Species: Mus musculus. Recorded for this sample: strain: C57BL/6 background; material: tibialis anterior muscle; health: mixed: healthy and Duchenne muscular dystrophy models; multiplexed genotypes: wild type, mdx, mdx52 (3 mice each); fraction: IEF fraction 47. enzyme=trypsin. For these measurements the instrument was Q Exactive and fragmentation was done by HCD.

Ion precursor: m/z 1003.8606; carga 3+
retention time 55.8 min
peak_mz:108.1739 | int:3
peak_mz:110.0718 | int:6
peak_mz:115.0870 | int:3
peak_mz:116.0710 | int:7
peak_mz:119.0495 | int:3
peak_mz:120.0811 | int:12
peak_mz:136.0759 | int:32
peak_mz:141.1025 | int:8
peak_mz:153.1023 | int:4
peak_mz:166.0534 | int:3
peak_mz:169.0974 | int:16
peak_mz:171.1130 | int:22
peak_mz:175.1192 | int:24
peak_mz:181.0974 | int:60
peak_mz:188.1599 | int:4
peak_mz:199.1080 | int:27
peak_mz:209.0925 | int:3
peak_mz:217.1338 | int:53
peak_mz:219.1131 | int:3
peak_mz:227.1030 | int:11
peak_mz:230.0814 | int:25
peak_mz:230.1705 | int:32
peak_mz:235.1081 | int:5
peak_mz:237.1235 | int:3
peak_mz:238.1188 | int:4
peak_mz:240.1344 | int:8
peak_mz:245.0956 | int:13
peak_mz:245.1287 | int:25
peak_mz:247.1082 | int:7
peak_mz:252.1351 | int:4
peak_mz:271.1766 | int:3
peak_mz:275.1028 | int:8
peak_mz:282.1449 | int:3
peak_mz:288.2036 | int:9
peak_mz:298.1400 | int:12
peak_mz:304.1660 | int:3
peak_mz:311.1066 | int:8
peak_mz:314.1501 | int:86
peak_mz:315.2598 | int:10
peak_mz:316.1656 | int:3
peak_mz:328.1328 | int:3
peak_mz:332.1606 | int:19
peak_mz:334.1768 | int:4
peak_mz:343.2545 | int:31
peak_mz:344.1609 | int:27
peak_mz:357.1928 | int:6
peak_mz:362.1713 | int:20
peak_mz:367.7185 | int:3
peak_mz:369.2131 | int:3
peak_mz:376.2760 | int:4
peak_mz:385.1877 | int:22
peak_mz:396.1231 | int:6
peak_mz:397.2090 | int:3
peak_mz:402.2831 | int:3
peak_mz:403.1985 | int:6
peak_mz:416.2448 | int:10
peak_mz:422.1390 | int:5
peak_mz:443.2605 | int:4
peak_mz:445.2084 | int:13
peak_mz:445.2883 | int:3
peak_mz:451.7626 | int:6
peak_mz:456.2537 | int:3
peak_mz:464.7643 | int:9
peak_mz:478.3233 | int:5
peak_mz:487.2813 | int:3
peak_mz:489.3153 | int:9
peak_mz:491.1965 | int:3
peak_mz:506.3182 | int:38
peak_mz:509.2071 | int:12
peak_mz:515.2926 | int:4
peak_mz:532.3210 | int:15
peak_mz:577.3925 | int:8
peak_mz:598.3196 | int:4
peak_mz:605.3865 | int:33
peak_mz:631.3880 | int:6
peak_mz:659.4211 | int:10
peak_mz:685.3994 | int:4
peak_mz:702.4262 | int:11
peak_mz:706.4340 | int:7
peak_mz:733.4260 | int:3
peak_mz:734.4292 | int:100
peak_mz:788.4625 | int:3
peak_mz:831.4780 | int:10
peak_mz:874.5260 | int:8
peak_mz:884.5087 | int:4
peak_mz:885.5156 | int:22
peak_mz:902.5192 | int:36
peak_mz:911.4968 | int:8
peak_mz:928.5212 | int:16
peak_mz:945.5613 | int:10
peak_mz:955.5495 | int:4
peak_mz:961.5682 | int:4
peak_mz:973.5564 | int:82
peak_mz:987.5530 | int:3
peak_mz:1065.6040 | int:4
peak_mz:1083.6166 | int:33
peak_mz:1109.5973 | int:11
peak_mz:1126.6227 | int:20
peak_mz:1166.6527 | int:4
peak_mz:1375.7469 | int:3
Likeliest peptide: [TMT6plex]-LYVEPAAPFSAPTYM[Oxidation]PTPEAVSR[Deamidated]IR
Conf.: strong
Mass error: +2.6 ppm
Bond coverage: 17 of 24
From protein: Titin (Ttn, A2ASS6)
Protein positions: 1381-1405
Residues the ladder does not order: P8-A11, P12-M15, P18-E19
Matched peaks: b4 734.4292, int(PFS-H2O) 314.1501, b7 973.5564, int(PT-H2O) 181.0974, int(PF-CO) 217.1338, b2 506.3182, b6 902.5192, b3 605.3865, immonium Y 136.0759, tag ion 230.1705, b1 343.2545, int(PTY-H2O) 344.1609, int(PT) 199.1080, int(PF) 245.1287, y1 175.1192, int(AV) 171.1130, int(PTY) 362.1713, y10 1126.6227, int(PFS) 332.1606, int(PA) 169.0974, y8 928.5212, y4 532.3210, int(M[Oxidation]P) 245.0956, int(PTYM[Oxidation]) 509.2071, int(EPA) 298.1400, immonium F 120.0811, y6 702.4262, int(EP) 227.1030, y10-NH3 1109.5973, a1 315.2598, b5 831.4780, a7 945.5613, y2 288.2036, y8++ 464.7643, int(PAA) 240.1344, a3 577.3925, int(YM[Oxidation]) 311.1066, y8-NH3 911.4968, int(PA-CO) 141.1025, a6 874.5260, a4 706.4340, int(APFS) 403.1985, y5 631.3880, a2 478.3233, int(FS) 235.1081, b7-H2O 955.5495, y6-NH3 685.3994, y9++ 515.2926, b6-H2O 884.5087, b11 1375.7469, int(APF) 316.1656, y2-NH3 271.1766, int(EP-H2O) 209.0925, y8-NH3++ 456.2537, int(VEPA) 397.2090, y3 445.2883